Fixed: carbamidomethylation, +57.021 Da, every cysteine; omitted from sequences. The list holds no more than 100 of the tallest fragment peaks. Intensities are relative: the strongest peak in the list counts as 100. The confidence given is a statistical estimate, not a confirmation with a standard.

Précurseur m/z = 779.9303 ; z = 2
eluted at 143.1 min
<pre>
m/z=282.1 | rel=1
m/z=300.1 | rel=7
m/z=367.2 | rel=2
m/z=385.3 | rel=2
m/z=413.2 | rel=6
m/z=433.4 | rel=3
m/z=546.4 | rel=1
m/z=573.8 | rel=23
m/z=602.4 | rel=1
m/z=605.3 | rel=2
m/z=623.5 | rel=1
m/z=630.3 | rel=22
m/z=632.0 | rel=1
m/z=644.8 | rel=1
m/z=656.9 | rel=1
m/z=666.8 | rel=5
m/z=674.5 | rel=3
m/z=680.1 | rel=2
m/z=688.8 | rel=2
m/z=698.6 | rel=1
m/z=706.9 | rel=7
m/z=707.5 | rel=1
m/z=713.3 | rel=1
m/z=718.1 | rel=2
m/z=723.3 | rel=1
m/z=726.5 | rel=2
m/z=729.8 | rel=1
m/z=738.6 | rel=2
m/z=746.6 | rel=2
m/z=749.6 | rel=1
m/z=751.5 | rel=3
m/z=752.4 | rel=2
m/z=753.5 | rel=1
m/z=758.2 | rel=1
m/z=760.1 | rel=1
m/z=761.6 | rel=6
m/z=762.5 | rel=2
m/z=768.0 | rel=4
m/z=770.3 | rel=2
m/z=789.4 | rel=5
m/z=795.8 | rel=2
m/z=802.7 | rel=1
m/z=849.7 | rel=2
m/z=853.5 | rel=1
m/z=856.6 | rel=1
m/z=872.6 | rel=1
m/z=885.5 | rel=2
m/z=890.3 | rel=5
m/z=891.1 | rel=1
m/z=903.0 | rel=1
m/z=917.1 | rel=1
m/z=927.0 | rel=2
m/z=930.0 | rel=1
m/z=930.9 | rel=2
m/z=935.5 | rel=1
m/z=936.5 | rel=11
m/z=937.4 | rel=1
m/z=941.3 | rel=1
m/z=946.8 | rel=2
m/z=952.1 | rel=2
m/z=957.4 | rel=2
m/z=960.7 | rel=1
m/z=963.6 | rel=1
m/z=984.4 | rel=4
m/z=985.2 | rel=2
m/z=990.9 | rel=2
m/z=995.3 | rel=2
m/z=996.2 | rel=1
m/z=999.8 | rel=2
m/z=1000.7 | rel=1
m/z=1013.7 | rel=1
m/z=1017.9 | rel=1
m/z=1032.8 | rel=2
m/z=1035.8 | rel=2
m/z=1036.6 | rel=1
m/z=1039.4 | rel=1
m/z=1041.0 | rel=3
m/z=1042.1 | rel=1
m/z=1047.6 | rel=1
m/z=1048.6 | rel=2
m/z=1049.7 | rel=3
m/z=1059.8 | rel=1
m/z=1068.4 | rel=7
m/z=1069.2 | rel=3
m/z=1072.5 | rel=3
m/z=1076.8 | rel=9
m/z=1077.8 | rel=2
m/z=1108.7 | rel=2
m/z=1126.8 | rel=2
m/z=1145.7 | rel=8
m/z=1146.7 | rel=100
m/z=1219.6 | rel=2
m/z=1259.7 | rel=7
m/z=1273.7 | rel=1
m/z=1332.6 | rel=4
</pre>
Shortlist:
* EAVLPIFDQIFTR(+10.01) (0.99)
Explained intensity: 52%
Cleavages seen: 8 of 12
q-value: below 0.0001
Neutral mass: 1557.846 Da
Order taken from the database: E1-A2, Q9-I10, F11-R13
Ions assigned:
* 1146.7 = y_9
* 573.8 = y_9++
* 630.3 = y_10++
* 936.5 = y_7
* 1259.7 = y_10
* 413.2 = b_4
* 789.4 = y_6
* 1049.7 = y_8
* 674.5 = y_5
* 433.4 = y_3
* 385.3 = a_4
* 680.1 = y_11++
* 937.4 = y_7 M+1

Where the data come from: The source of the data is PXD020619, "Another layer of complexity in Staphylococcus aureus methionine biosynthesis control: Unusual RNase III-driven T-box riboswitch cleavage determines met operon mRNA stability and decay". The sample was prepared from Staphylococcus aureus subsp. aureus str. Newman. Proteolysis: trypsin. Fragment ions were generated by CID. Fragment m/z values are accurate only to about 0.5.